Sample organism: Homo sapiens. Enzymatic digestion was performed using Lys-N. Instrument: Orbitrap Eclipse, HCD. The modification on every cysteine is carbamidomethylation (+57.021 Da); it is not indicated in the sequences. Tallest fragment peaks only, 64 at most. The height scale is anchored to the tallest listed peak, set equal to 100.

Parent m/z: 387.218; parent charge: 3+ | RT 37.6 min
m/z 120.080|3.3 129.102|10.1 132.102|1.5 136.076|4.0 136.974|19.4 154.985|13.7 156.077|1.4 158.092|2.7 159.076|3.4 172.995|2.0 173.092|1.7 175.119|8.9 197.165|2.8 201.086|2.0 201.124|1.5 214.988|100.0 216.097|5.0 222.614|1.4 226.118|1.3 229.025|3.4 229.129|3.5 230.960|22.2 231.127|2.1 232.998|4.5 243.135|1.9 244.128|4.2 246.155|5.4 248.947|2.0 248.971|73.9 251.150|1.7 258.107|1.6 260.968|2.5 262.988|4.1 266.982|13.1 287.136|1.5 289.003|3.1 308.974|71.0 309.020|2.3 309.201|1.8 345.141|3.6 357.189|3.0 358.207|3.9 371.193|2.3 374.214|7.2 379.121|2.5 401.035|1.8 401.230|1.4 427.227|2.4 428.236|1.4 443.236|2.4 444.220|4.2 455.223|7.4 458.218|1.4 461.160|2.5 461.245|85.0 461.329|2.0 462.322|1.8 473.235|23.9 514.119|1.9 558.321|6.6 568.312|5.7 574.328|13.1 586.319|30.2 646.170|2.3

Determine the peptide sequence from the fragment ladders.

Precursor at m/z 387.218 and 3+, hence neutral mass 1158.632 Da.

Reading the y ions from the C-terminus, with water plus a proton (19.018) as the start:
y1 175.119: +156.101 = R
y2 246.155: +71.036 = A
y3 374.214: +128.059 = Q
y4 461.245: +87.031 = S
y5 574.328: +113.083 = L/I
Spacing between the final y ion and MH+: 585.31 = a gap, left open

Stepping through the b ions from the N-terminus, beginning from a proton (1.007):
b 358.207: +357.200 = a gap, left open
b 473.235: +115.028 = D
b 586.319: +113.084 = L/I

These steps get as far as [357.200 Da]DLLSQAR, leaving the gaps open. Mass does not tell L from I, so L stands for either.

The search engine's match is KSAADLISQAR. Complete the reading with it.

- KSAA: calculated 357.201, observed 357.200
The peptide's calculated mass is 1158.636 Da.

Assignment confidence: very high, 99%
Fragment assignments:
* 175.119 = y1
* 246.155 = y2
* 374.214 = y3
* 461.245 = y4
* 231.127 = y4^2
* 574.328 = y5
* 358.207 = b4
* 473.235 = b5
* 586.319 = b6
* 158.092 = y1-NH3
* 229.129 = y2-NH3
* 357.189 = y3-NH3
* 443.236 = y4-H2O
* 444.220 = y4-NH3
* 222.614 = y4-NH3^2
* 428.236 = y8-H2O^2
* 455.223 = b5-H2O
* 568.312 = b6-H2O
* 558.321 = a6
* 258.107 = int. AAD
* 287.136 = int. SQA
* 345.141 = int. SAAD
* 371.193 = int. AADL